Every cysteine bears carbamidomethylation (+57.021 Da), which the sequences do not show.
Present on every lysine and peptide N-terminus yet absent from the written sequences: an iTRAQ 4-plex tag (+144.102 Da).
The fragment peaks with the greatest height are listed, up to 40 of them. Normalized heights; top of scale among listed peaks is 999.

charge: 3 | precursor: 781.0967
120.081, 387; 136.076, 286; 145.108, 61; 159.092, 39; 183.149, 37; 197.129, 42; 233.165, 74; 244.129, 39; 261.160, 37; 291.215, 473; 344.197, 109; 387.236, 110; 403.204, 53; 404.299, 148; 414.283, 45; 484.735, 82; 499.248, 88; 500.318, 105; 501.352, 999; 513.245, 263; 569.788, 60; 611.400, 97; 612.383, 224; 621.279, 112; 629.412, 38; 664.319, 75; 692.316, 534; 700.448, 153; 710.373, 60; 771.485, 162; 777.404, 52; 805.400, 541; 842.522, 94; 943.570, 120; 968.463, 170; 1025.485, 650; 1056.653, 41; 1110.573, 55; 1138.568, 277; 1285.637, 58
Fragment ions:
291.22  y1
404.30  y2
501.35  y3
629.41  y4
700.45  y5
771.49  y6
842.52  y7
943.57  y8
1056.65  y9
621.28  b6
692.32  b7
805.40  b8
968.46  b9
1025.49  b10
1138.57  b11
1285.64  b12
611.40  y4-18
612.38  y4-17
664.32  a7
777.40  a8
1110.57  a11
233.17  internal-LF-28
244.13  internal-TAA
261.16  internal-LF
120.08  imm F
136.08  imm Y
145.11  whole tag
Candidate peptides: {"MGGSSGALYGLFLTAAAQPLK": 0.99}
PTMs: only the fixed ones | Chemical formula: C101[13C]6H173N25[15N]2O29S | Theoretical neutral mass: 2340.2755 Da | Precursor mass error: -3.1 ppm | Bonds covered: 15 of 20 | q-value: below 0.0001 | Protein: Triokinase/FMN cyclase (Tkfc, Q8VC30) | Neutral mass: 2340.268 Da | Order not fixed by the main ion series: M1-G6

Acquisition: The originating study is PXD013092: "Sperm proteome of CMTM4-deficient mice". Source organism: Mus musculus. Sample conditions: material: sperm; itraq mix: Cmtm4 knockout and wild type. The peptides come from proteins digested with trypsin. Instrument for these spectra: Q Exactive.